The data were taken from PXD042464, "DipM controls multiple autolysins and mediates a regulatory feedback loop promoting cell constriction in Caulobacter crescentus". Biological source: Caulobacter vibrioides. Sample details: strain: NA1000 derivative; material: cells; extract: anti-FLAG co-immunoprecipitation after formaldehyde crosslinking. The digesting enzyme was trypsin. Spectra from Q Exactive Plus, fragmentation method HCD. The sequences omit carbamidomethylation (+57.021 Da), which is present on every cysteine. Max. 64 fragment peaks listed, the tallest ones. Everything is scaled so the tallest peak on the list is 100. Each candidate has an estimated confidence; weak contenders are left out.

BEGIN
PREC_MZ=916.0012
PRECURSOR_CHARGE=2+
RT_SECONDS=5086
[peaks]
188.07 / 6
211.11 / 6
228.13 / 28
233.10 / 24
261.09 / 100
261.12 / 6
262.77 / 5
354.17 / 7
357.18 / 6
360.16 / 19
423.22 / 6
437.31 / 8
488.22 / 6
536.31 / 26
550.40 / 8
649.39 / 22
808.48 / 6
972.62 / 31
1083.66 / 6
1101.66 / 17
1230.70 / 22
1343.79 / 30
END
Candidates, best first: {"MEVQLEEPLILLFEK": 0.99}
Formula: C85H139N17O25S
Cleavages seen: 9 of 14
Protein match: Chaperonin GroEL (groEL, B8H163)
Position in protein: 211-225
Organism: Caulobacter vibrioides
Neutral mass: 1829.988 Da
Order not shown by the fragments: M1-E2, P8-I10, F13-K15
Ion assignments: 423.22 y3, 536.31 y4, 649.39 y5, 972.62 y8, 1101.66 y9, 1230.70 y10, 1343.79 y11, 261.09 b2, 360.16 b3, 488.22 b4, 1083.66 y9-H2O, 233.10 a2, 228.13 internal-VQ, 357.18 internal-EVQ, 437.31 internal-PLIL, 550.40 internal-PLILL